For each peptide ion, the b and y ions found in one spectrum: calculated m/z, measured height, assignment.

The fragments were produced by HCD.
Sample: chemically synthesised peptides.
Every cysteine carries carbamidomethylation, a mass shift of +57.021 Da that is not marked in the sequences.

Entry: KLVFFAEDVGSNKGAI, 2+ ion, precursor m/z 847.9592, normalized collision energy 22
132.102 / 12 (y1)
242.186 / 55 (b2)
260.160 / 20 (y3)
341.255 / 175 (b3)
388.255 / 73 (y4)
488.323 / 133 (b4)
502.298 / 44 (y5)
589.330 / 55 (y6)
635.392 / 168 (b5)
646.352 / 181 (y7)
706.429 / 101 (b6)
718.383 / 141 (b13^2)
727.370 / 15 (y14^2)
745.420 / 161 (y8)
746.893 / 192 (b14^2)
782.412 / 999 (b15^2)
783.912 / 32 (y15^2)
835.471 / 113 (b7)
860.447 / 89 (y9)
950.498 / 162 (b8)
989.490 / 102 (y10)
1049.567 / 177 (b9)
1060.527 / 168 (y11)
1106.588 / 37 (b10)
1193.620 / 42 (b11)
1207.595 / 149 (y12)
1307.663 / 54 (b12)
1354.664 / 140 (y13)
1435.758 / 23 (b13)
1453.732 / 90 (y14)
1566.816 / 31 (y15)

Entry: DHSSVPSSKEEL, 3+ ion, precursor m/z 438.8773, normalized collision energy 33
132.102 / 999 (y1)
253.093 / 751 (b2)
340.125 / 297 (b3)
390.187 / 78 (y3)
395.203 / 729 (y7^2)
427.157 / 488 (b4)
518.282 / 195 (y4)
526.226 / 256 (b5)
605.314 / 154 (y5)
692.346 / 258 (y6)
789.399 / 109 (y7)

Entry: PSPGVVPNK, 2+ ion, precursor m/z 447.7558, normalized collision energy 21
147.113 / 12 (y1)
185.092 / 405 (b2)
339.166 / 5 (b4)
355.713 / 999 (y7^2)
358.208 / 83 (y3)
399.229 / 88 (y8^2)
438.235 / 37 (b5)
457.277 / 38 (y4)
537.303 / 60 (b6)
556.345 / 6 (y5)
613.367 / 34 (y6)
710.420 / 576 (y7)
748.399 / 8 (b8)
797.452 / 61 (y8)

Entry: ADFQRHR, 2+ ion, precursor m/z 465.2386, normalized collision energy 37
175.119 / 897 (y1)
187.071 / 120 (b2)
298.672 / 25 (y4^2)
312.178 / 318 (y2)
334.140 / 40 (b3)
372.207 / 999 (y5^2)
378.183 / 14 (b6^2)
429.720 / 61 (y6^2)
462.198 / 25 (b4)
468.279 / 24 (y3)
596.338 / 9 (y4)
618.299 / 273 (b5)
755.358 / 84 (b6)

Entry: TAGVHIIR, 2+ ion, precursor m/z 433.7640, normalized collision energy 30
173.092 / 359 (b2)
175.119 / 188 (y1)
230.114 / 432 (b3)
269.677 / 761 (y4^2)
288.203 / 163 (y2)
319.211 / 105 (y5^2)
329.182 / 25 (b4)
347.722 / 474 (y6^2)
383.240 / 437 (y7^2)
401.287 / 391 (y3)
466.241 / 61 (b5)
538.346 / 946 (y4)
579.325 / 24 (b6)
637.414 / 115 (y5)
692.409 / 15 (b7)
694.436 / 999 (y6)
765.473 / 151 (y7)